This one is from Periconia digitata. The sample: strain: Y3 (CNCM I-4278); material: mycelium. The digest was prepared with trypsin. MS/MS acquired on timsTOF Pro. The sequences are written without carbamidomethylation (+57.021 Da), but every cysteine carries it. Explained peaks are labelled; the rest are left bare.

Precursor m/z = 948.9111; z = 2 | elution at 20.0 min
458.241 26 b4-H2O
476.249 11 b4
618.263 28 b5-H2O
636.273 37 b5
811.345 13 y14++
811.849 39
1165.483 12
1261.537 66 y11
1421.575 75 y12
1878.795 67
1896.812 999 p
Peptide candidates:
  FQTVCPDCQGEGETIR [60%]
  another sequence or form [40%]